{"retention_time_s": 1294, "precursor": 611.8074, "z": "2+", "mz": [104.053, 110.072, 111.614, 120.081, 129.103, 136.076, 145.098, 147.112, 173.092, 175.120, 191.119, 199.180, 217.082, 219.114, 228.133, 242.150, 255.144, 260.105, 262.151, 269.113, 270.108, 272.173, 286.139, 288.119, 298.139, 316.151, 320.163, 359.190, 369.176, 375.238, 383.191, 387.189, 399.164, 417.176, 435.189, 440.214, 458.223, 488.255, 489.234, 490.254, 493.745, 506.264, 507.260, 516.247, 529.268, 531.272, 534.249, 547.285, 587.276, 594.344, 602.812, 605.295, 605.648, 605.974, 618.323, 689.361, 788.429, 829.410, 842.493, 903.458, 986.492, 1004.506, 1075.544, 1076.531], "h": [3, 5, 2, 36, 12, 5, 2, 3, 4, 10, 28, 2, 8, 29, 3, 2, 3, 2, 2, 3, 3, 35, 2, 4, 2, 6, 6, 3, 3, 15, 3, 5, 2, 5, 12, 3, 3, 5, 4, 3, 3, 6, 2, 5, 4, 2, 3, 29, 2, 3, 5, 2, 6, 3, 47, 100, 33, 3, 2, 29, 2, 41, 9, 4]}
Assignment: FATDVAAGDLSR [0.99]
Elemental formula: C52H83N15O19 | Monoisotopic mass: 1221.5990 Da | Precursor mass error: +1.0 ppm | Intensity explained: 76% | Cleavages seen: 10 of 11 | Neutral mass: 1221.600 Da | Order not shown by the fragments: G8-D9
Annotated peaks: y1 = 175.120, y2 = 262.151, y3 = 375.238, y5 = 547.285, y6 = 618.323, y7 = 689.361, y8 = 788.429, y9 = 903.458, y10 = 1004.506, y11 = 1075.544, b2 = 219.114, b3 = 320.163, b4 = 435.189, b6 = 605.295, y10-H2O = 986.492, b4-H2O = 417.176, b5-H2O = 516.247, a2 = 191.119, int(AT-CO) = 145.098, int(AT) = 173.092, int(TD) = 217.082, int(VAA) = 242.150, int(ATD-H2O) = 270.108, int(DVA) = 286.139, int(ATD) = 288.119, int(TDV-H2O) = 298.139, int(TDV) = 316.151, int(ATDV) = 387.189, imm(F) = 120.081

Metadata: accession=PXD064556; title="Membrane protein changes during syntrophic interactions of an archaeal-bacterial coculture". The study's record names Nitratidesulfovibrio vulgaris str. Hildenborough and Methanococcus maripaludis S2. Conditions of this sample: material: whole cells; medium: CCMA medium, anaerobic, 37 °C; time: stationary phase. Digest: trypsin. Note that the data were acquired on Orbitrap Exploris 480 with HCD fragmentation.